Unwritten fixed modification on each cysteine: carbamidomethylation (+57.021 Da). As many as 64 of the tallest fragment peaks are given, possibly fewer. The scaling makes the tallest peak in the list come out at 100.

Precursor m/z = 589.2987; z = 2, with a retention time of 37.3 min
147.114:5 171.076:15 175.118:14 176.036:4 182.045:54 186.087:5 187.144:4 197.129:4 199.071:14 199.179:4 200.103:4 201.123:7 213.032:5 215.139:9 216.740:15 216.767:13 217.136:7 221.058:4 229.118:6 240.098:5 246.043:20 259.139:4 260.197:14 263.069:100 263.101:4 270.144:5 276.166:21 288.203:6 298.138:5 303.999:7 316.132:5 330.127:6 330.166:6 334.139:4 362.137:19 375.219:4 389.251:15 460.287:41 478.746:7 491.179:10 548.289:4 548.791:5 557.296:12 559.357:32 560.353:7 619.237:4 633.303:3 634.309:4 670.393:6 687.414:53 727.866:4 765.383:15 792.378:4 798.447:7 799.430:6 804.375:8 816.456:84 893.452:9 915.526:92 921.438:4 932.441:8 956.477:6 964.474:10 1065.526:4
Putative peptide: DM(+15.99)VEQVAITR
Match confidence: 0.99
Modifications: oxidation on M2
Monoisotopic mass: 1176.5809 Da
Precursor error: +1.7 ppm
Intensity explained: 64%
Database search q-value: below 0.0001
Observed mass: 1176.583 Da
Interpreted peaks: 263.069 b2; 915.526 y8; 816.456 y7; 687.414 y6; 460.287 y4; 559.357 y5; 276.166 y2; 362.137 b3; 389.251 y3; 199.071 b2-CH4SO; 175.118 y1; 557.296 precursor-CH4SO++; 491.179 b4; 215.139 int IT; 798.447 y7-H2O; 201.123 int VE-CO; 670.393 y6-NH3; 229.118 int VE; 799.430 y7-NH3; 298.138 b3-CH4SO; 197.129 int IT-H2O; 334.139 a3; 187.144 int IT-CO; 259.139 y2-NH3; 619.237 b5

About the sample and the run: The biological material was derived from Bos taurus. Tissue homogenised with beads, protein extracted and digested with the PreOmics iST kit; peptides in 3% acetonitrile/0.1% formic acid analysed by label-free nanoLC-MS/MS on an M-Class UPLC coupled to a Q Exactive HF-X; MaxQuant/Andromeda search. Recorded for this sample: material: hypothalamic arcuate nucleus. Proteolysis was carried out with trypsin. Tandem mass spectra were obtained by HCD.